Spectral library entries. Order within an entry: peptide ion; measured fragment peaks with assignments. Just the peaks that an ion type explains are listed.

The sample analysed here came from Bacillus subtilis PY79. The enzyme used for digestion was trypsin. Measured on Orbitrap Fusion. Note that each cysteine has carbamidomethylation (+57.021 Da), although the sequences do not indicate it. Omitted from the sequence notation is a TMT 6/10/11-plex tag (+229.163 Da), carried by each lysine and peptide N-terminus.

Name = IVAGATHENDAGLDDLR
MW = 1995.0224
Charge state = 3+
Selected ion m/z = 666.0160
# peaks
  110.0714: 1.00 (imm(H))
  175.1191: 0.42 (y_1)
  230.1706: 0.67 (tag ion)
  239.1143: 0.10 (internal-TH)
  249.0988: 0.05 (internal-HE-H2O)
  267.1094: 0.08 (internal-HE)
  271.1771: 0.10 (y_2-NH3)
  288.2037: 0.99 (y_2)
  315.2601: 0.15 (a_1)
  343.2551: 0.30 (b_1)
  403.2310: 0.16 (y_3)
  440.2673: 0.08 (b_7++)
  442.3239: 0.28 (b_2)
  496.1801: 0.05 (internal-HEND)
  504.7893: 0.09 (b_8++)
  513.3614: 0.20 (b_3)
  570.3832: 0.47 (b_4)
  613.4257: 0.17 (a_5)
  641.4207: 0.69 (b_5)
  674.3546: 0.08 (b_12-H2O++)
  688.3650: 0.13 (y_6)
  714.4737: 0.13 (a_6)
  724.4583: 0.30 (b_6-H2O)
  742.4688: 0.65 (b_6)
  759.4020: 0.38 (y_7)
  874.4298: 0.11 (y_8)
  971.4470: 0.05 (y_9-NH3)
  988.4720: 0.26 (y_9)
  1099.5048: 0.05 (y_10-H2O)
  1117.5150: 0.22 (y_10)
  1237.6403: 0.20 (b_10)
  1254.5785: 0.06 (y_11)
$$$$
Confidence in the match: 99%

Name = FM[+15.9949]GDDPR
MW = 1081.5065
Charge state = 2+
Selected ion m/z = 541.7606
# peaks
  112.0870: 0.02 (imm(R-NH3))
  120.0807: 0.06 (imm(F))
  158.0924: 0.04 (y_1-NH3)
  175.1190: 0.33 (y_1)
  230.1703: 0.29 (tag ion)
  254.1613: 0.04 (y_2-H2O)
  255.1454: 0.08 (y_2-NH3)
  272.1720: 1.00 (y_2)
  349.2443: 0.27 (a_1)
  377.2390: 0.08 (b_1)
  460.2770: 0.03 (b_2-CH4SO)
  632.3259: 0.15 (b_4-CH4SO)
  696.3247: 0.03 (b_4)
  747.3530: 0.75 (b_5-CH4SO)
  811.3513: 0.12 (b_5)
$$$$
Confidence in the match: 95%

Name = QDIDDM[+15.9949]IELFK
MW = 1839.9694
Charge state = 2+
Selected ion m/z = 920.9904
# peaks
  102.0553: 0.04 (imm(E))
  120.0808: 0.09 (imm(F))
  230.1704: 1.00 (tag ion)
  330.2346: 0.09 (a_1)
  358.2293: 0.17 (b_1)
  376.2763: 0.62 (y_1)
  473.2566: 0.42 (b_2)
  523.3455: 0.17 (y_2)
  558.3470: 0.04 (a_3)
  586.3422: 0.09 (b_3)
  636.4299: 0.17 (y_3)
  701.3684: 0.21 (b_4)
  765.4736: 0.10 (y_4)
  816.3956: 0.40 (b_5)
  878.5587: 0.06 (y_5)
  899.4311: 0.15 (b_6-CH4SO)
  961.5922: 0.09 (y_6-CH4SO)
  1012.5179: 0.08 (b_7-CH4SO)
  1076.6182: 0.07 (y_7-CH4SO)
  1141.5601: 0.15 (b_8-CH4SO)
  1254.6427: 0.05 (b_9-CH4SO)
$$$$
Confidence in the match: 99%